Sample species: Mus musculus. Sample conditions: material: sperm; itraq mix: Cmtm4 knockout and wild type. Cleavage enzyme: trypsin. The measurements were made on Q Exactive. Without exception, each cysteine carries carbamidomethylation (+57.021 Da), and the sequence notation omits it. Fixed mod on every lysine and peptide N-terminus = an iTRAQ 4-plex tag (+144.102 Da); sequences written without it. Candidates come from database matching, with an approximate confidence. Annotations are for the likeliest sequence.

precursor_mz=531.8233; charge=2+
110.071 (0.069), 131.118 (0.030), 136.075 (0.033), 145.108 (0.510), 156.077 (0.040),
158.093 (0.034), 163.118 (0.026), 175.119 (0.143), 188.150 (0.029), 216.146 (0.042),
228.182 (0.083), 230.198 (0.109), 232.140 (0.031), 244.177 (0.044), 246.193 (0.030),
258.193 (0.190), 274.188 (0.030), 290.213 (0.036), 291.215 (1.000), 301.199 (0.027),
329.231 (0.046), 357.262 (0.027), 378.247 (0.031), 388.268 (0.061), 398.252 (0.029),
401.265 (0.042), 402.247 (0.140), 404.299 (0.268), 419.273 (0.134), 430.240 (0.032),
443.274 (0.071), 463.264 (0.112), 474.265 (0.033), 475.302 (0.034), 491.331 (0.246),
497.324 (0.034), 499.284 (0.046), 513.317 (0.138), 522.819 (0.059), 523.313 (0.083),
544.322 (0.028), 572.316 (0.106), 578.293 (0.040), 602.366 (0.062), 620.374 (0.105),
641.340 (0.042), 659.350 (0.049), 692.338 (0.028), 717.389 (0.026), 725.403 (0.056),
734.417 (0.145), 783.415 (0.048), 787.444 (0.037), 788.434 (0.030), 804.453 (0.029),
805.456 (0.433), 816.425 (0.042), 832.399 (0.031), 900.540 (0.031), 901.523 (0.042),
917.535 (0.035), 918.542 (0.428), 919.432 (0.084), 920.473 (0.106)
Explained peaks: {"291.215": "y1", "145.108": "tag ion", "805.456": "y6", "404.299": "y2", "491.331": "y3", "258.193": "b1", "734.417": "y5", "230.198": "a1", "572.316": "b4", "620.374": "y4", "523.313": "p-NH3(2+)", "443.274": "b3", "602.366": "y4-H2O", "522.819": "p-H2O(2+)", "659.350": "b5", "329.231": "b2", "641.340": "b5-H2O", "787.444": "y6-H2O", "788.434": "y6-NH3", "274.188": "y1-NH3", "544.322": "a4", "717.389": "y5-NH3"}
Top candidate: IANESLK, 0.99
PTMs: only the fixed ones
Chemical formula: C41[13C]6H83N11[15N]2O14
Calculated monoisotopic mass: 1061.6324 Da
Precursor mass error: -0.4 ppm
Intensity explained: 59%
Neutral mass: 1061.632 Da
Order not fixed by the main ion series: none